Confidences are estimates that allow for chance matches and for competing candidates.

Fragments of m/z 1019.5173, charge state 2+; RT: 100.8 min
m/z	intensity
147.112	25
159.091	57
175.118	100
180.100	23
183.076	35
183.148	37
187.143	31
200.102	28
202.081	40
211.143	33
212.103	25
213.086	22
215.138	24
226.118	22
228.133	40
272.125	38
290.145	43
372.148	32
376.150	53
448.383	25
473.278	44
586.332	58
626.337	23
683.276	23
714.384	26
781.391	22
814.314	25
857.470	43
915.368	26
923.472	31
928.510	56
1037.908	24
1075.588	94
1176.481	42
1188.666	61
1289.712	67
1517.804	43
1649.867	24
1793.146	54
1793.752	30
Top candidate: NSSTMDLTLFAAEAIALNR (99%)
Modifications: none | Elemental formula: C87H144N24O30S | Calculated mass: 2037.0201 Da | Error: -0.0 ppm | Intensity explained: 53% | Cleavages seen: 9 of 18 | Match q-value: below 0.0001 | Source protein: MAP kinase-interacting serine/threonine-protein kinase 1 (MKNK1, Q9BUB5) | Location: 392-410 | Organism: Homo sapiens | Precursor neutral mass: 2037.020 Da | Order not fixed by the main ion series: N1-S2, S3-M5, D6-L7, A12-I15, A16-N18
Peak annotations: 175.118 is y(1); 187.143 is internal LT-CO; 202.081 is b(2); 215.138 is internal LT; 228.133 is internal LN; 272.125 is internal AAE; 290.145 is internal FAA; 372.148 is b(4)-H2O; 473.278 is y(4); 586.332 is y(11)-NH3 2+; 857.470 is y(8); 928.510 is y(9); 1075.588 is y(10); 1188.666 is y(11); 1289.712 is y(12); 1517.804 is y(14)

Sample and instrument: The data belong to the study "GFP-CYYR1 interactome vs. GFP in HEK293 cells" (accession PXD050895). Biological source: Homo sapiens. The sample: strain: HEK293; material: cell lysate; extract: GFP-Trap affinity pull-down. Digested with trypsin. The peptide ions were fragmented by HCD; the mass spectrometer was Q Exactive HF-X.